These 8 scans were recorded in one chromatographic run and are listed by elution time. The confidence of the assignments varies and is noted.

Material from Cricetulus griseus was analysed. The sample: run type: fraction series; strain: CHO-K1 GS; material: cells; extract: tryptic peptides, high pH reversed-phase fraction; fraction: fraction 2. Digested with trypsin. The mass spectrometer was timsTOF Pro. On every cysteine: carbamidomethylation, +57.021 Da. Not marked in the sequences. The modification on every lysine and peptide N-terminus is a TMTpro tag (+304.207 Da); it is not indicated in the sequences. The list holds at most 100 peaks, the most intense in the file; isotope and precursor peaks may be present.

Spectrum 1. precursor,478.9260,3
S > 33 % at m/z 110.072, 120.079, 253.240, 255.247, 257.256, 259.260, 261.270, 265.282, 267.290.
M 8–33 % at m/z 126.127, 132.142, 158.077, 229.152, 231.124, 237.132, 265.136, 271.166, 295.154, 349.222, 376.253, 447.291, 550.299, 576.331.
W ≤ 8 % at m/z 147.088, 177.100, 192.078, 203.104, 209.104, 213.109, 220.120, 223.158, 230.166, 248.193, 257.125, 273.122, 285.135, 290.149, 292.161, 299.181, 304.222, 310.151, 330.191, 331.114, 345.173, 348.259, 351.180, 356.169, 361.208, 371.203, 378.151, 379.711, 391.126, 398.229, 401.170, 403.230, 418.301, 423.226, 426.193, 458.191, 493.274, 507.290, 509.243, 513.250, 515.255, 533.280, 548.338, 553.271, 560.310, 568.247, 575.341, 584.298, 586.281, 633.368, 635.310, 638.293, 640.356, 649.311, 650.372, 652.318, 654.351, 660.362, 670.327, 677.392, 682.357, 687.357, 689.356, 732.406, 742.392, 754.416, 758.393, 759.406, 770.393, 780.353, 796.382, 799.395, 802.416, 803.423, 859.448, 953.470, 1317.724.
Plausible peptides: {"AAETAHFIDR": "99%"}
Mods: only the fixed ones | Precursor error: -1.8 ppm
Explained peaks: 110.072 = immonium H, 120.079 = immonium F, 126.127 = tag reporter, 132.142 = tag reporter, 273.122 = y2-NH3, 290.149 = y2, 310.151 = internal TAH, 348.259 = a1, 376.253 = b1, 403.230 = y3, 447.291 = b2, 513.250 = internal HFID, 533.280 = y4-NH3, 548.338 = a3, 550.299 = y4, 576.331 = b3, 670.327 = y5-NH3, 677.392 = b4, 687.357 = y5, 758.393 = y6, 859.448 = y7

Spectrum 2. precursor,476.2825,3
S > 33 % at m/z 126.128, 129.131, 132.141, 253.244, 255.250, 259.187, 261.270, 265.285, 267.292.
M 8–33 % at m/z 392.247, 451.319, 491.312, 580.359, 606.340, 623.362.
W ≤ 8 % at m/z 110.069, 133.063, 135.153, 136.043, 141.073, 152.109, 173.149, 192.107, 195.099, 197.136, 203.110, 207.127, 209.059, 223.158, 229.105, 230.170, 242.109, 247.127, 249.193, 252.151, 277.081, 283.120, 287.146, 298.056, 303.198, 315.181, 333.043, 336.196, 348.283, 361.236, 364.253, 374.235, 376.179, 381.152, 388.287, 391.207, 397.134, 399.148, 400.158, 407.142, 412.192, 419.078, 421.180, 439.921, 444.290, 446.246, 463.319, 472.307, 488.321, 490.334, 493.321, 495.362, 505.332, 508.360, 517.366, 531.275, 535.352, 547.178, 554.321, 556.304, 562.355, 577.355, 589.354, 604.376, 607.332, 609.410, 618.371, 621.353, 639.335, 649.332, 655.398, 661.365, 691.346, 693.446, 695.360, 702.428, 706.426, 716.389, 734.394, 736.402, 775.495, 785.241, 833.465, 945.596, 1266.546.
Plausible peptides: {"SVDQLEK": "90%"}
Mods: only the fixed ones | Precursor error: -4.7 ppm
Explained peaks: 126.128 = tag reporter, 129.131 = tag reporter, 132.141 = tag reporter, 135.153 = tag reporter, 364.253 = a1, 392.247 = b1, 451.319 = y1, 463.319 = a2, 491.312 = b2, 562.355 = y2-H2O, 580.359 = y2, 606.340 = b3, 693.446 = y3, 716.389 = b4-H2O, 734.394 = b4

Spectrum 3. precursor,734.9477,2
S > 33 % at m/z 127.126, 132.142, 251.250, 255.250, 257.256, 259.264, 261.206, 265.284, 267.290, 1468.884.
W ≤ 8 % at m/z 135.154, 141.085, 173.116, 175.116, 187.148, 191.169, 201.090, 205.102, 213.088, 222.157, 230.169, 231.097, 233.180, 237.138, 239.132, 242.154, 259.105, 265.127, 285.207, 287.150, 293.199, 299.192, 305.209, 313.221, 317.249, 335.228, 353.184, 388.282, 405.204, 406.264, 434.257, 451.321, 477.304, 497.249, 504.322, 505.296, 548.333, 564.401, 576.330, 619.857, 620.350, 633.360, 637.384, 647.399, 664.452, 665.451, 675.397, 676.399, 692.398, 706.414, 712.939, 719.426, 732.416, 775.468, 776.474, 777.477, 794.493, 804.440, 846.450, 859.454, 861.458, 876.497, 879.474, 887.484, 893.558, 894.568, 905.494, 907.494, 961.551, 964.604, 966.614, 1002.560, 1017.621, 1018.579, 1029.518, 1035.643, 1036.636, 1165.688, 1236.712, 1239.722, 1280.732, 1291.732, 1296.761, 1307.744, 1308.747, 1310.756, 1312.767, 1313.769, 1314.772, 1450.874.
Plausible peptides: {"EAAVETLK": "90%"}
Mods: only the fixed ones | Precursor error: +1.0 ppm
Explained peaks: 127.126 = tag reporter, 132.142 = tag reporter, 135.154 = tag reporter, 406.264 = a1, 434.257 = b1, 451.321 = y1, 477.304 = a2, 505.296 = b2, 548.333 = a3, 564.401 = y2, 576.330 = b3, 665.451 = y3, 675.397 = b4, 676.399 = b4 13C, 776.474 = y4-H2O, 777.477 = y4-H2O 13C, 794.493 = y4, 804.440 = b5, 887.484 = b6-H2O, 893.558 = y5, 894.568 = y5 13C, 905.494 = b6, 964.604 = y6, 1017.621 = y7-H2O, 1018.579 = b7, 1035.643 = y7, 1468.884 = p

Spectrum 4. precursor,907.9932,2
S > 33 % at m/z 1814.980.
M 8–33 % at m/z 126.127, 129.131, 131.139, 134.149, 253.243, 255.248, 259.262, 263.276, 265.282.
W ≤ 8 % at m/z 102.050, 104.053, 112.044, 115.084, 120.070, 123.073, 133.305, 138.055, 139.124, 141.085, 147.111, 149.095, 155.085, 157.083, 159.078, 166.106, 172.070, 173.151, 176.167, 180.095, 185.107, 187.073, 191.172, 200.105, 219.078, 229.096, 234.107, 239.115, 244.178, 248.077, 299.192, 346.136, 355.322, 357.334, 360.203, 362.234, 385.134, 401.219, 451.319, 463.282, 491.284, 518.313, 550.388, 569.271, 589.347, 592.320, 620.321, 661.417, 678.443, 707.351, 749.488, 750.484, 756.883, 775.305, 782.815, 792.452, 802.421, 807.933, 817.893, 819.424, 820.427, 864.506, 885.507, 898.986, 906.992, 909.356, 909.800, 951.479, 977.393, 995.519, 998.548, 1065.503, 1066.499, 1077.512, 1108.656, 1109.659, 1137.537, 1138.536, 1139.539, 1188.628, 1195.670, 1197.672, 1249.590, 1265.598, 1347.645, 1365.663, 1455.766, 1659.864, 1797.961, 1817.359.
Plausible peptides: {"GEESLMDAQVK": "60%", "anything else": "40%"}
Explained peaks: 104.053 = immonium M, 126.127 = tag reporter, 129.131 = tag reporter, 131.139 = tag reporter, 134.149 = tag reporter, 362.234 = b1, 451.319 = y1, 463.282 = a2, 491.284 = b2, 550.388 = y2, 592.320 = a3, 620.321 = b3, 661.417 = y3-NH3, 678.443 = y3, 707.351 = b4, 749.488 = y4, 802.421 = b5-H2O, 820.427 = b5, 864.506 = y5, 898.986 = p-H2O^2, 951.479 = b6, 1066.499 = b7, 1108.656 = y7, 1109.659 = y7 13C, 1137.537 = b8, 1138.536 = b8 13C, 1139.539 = b8 13C2, 1195.670 = y8, 1265.598 = b9, 1347.645 = b10-NH3, 1814.980 = p

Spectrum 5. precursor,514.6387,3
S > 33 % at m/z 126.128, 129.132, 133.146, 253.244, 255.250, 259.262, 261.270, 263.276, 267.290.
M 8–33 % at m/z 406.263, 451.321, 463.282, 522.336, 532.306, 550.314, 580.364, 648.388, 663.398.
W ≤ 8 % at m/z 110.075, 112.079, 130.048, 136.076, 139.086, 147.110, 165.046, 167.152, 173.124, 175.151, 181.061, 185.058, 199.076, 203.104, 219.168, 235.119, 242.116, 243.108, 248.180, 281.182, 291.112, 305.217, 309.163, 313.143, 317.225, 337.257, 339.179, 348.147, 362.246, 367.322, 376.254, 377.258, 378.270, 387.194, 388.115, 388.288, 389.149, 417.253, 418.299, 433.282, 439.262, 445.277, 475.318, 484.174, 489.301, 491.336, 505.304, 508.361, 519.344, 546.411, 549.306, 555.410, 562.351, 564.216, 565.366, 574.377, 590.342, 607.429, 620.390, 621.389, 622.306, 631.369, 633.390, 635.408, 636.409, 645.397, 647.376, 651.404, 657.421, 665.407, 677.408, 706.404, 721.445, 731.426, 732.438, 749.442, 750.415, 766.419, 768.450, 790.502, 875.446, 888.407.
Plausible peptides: {"ASSLIDEAK": "85%", "anything else": "15%"}
Mods: only the fixed ones | Precursor error: -1.0 ppm
Explained peaks: 126.128 = tag reporter, 129.132 = tag reporter, 133.146 = tag reporter, 376.254 = b1, 377.258 = b1 13C, 445.277 = b2-H2O, 451.321 = y1, 463.282 = b2, 532.306 = b3-H2O, 550.314 = b3, 633.390 = y3-H2O, 645.397 = b4-H2O, 651.404 = y3, 663.398 = b4, 766.419 = y4

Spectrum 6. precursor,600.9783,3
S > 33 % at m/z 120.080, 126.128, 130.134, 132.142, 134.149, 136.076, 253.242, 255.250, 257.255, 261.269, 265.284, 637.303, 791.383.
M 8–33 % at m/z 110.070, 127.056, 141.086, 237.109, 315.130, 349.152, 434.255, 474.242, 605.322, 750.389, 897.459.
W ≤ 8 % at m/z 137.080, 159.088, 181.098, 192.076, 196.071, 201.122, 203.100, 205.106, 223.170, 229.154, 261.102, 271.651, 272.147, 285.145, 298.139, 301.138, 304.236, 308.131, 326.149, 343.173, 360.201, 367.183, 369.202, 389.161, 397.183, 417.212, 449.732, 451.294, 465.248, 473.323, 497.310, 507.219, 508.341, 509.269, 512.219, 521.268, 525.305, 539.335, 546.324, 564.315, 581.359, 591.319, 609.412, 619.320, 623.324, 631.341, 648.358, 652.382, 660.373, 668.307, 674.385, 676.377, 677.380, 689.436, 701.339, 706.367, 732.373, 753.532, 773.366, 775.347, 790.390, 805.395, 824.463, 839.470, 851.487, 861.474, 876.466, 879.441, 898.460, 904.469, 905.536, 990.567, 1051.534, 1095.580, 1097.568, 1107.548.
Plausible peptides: {"ENGADIFLYNANR": "99%"}
Mods: only the fixed ones | Precursor error: +0.2 ppm
Explained peaks: 120.080 = immonium F, 126.128 = tag reporter, 130.134 = tag reporter, 132.142 = tag reporter, 134.149 = tag reporter, 136.076 = immonium Y, 137.080 = immonium Y 13C, 343.173 = y3-NH3, 349.152 = internal YNA, 360.201 = y3, 367.183 = y6-NH3^2, 434.255 = b1, 474.242 = y4, 605.322 = b3, 637.303 = y5, 750.389 = y6, 773.366 = b5-H2O, 791.383 = b5, 897.459 = y7, 898.460 = y7 13C, 904.469 = b6, 1051.534 = b7, 1107.548 = y9-H2O

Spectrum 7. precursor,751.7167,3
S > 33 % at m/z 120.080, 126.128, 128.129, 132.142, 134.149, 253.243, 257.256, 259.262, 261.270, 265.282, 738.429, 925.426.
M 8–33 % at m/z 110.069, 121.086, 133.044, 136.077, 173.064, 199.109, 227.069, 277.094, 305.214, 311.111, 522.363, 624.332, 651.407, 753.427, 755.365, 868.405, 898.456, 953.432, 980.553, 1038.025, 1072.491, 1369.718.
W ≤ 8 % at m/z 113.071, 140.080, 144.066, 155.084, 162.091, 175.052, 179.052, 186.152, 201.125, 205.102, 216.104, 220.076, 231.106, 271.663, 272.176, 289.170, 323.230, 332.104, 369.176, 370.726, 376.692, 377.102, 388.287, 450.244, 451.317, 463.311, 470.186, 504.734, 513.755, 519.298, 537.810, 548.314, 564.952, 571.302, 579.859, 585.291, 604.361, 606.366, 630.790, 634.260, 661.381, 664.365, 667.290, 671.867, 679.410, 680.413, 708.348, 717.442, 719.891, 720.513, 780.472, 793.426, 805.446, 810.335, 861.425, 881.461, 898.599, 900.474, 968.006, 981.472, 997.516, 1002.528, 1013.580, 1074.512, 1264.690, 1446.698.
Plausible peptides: {"AM(+15.99)TEDGFLAVCSEAK": "99%"}
Mods: oxidation on M2 | Precursor error: -1.4 ppm
Explained peaks: 120.080 = immonium F, 126.128 = tag reporter, 128.129 = tag reporter, 132.142 = tag reporter, 133.044 = immonium C(cam), 134.149 = tag reporter, 305.214 = whole tag, 451.317 = y1, 522.363 = y2, 624.332 = b3, 651.407 = y3, 738.429 = y4, 861.425 = b6-CH4SO, 868.405 = b5, 898.456 = y5, 925.426 = b6, 997.516 = y6, 1072.491 = b7

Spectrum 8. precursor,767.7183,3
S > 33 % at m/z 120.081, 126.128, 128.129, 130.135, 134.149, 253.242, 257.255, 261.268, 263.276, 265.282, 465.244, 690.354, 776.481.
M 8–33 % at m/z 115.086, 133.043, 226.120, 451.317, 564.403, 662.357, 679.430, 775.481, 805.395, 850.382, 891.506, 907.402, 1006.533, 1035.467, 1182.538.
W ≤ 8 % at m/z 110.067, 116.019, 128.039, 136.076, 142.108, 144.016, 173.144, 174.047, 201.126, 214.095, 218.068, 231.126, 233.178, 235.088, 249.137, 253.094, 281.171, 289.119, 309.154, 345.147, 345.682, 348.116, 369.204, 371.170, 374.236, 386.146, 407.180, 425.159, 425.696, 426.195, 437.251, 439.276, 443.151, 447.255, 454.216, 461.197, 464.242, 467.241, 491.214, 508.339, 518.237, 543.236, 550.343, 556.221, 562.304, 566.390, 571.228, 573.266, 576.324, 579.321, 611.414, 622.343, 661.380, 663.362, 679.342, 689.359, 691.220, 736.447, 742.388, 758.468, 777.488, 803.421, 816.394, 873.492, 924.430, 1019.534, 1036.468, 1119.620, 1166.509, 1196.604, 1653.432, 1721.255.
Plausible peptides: {"CPQCGQFLDDPDLK": "99%"}
Mods: only the fixed ones | Precursor error: -4.2 ppm
Explained peaks: 120.081 = immonium F, 126.128 = tag reporter, 128.129 = tag reporter, 130.135 = tag reporter, 133.043 = immonium C(cam), 134.149 = tag reporter, 386.146 = internal PQC, 437.251 = a1, 451.317 = y1, 465.244 = b1, 491.214 = internal FLDD, 562.304 = b2, 564.403 = y2, 571.228 = internal PQCGQ, 662.357 = a3, 663.362 = a3 13C, 679.430 = y3, 689.359 = y9-NH3^2, 690.354 = b3, 758.468 = y4-H2O, 776.481 = y4, 777.488 = y4 13C, 850.382 = b4, 873.492 = y5-H2O, 891.506 = y5, 907.402 = b5, 1006.533 = y6, 1035.467 = b6, 1036.468 = b6 13C, 1119.620 = y7, 1182.538 = b7